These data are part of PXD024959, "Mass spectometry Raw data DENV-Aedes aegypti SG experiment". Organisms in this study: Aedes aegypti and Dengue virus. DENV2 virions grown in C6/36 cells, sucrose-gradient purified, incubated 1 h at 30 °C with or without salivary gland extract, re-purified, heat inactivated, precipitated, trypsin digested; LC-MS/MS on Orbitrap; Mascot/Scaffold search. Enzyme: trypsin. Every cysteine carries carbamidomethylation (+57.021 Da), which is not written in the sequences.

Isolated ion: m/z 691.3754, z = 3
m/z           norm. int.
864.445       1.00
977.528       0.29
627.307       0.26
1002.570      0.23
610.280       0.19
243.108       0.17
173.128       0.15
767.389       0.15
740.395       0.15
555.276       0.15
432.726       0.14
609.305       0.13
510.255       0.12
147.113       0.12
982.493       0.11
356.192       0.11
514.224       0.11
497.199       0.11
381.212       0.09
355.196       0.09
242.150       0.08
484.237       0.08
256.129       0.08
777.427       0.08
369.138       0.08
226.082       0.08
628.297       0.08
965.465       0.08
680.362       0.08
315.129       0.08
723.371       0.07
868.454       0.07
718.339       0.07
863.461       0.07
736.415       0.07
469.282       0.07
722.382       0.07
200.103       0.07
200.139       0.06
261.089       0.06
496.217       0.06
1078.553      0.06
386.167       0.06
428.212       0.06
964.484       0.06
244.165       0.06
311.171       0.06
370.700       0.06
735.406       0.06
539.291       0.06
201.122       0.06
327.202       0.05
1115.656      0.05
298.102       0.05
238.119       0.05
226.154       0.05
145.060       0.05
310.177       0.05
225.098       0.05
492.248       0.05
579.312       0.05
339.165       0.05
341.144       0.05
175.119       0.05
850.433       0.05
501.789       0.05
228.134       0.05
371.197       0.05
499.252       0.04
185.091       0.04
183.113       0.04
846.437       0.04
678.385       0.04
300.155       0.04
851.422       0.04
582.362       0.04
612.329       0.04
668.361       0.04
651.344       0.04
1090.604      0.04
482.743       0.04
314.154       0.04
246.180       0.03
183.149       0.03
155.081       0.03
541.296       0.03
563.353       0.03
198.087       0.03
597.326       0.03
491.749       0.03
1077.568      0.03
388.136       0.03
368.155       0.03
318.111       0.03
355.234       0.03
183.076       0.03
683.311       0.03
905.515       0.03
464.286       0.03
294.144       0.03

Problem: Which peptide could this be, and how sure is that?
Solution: QADAQLIQNILPSAVEAYK 0.99

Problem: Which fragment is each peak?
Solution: y1 at 147.11; y2 at 310.18; y3 at 381.21; y4 at 510.26; y6 at 680.36; y7 at 767.39; y8 at 864.45; y8²⁺ at 432.73; y9 at 977.53; y10 at 1090.60; b2 at 200.10; b3 at 315.13; b4 at 386.17; b5 at 514.22; b6 at 627.31; b7 at 740.40; b8 at 868.45; b9 at 982.49; y4-H2O at 492.25; y8-H2O at 846.44; b2-NH3 at 183.08; b3-NH3 at 298.10; b4-H2O at 368.16; b4-NH3 at 369.14; b5-H2O at 496.22; b5-NH3 at 497.20; b6-NH3 at 610.28; b7-H2O at 722.38; b7-NH3 at 723.37; b8-H2O at 850.43; b8-NH3 at 851.42; b9-H2O at 964.48; b9-NH3 at 965.47; b10-H2O at 1077.57; b10-NH3 at 1078.55; int. PS at 185.09; int. NI-CO at 200.14; int. NI at 228.13; int. PSA-H2O at 238.12; int. QL at 242.15; int. QN at 243.11; int. PSA at 256.13; int. AVE at 300.16; int. PSAV at 355.20; int. QLI at 355.23; int. IQN at 356.19; int. DAQL at 428.21; int. PSAVE at 484.24; int. PSAVEA at 555.28

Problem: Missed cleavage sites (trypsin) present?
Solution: It has none.

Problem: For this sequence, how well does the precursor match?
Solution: The mass error is +4.5 ppm, as the calculated m/z is 691.3723.

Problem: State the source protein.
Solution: V-type proton ATPase subunit E (AaeL_AAEL012035, Q16NB3, Aedes aegypti), residues 138 to 156.

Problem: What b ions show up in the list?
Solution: b2, b3, b4, b5, b6, b7, b8 and b9.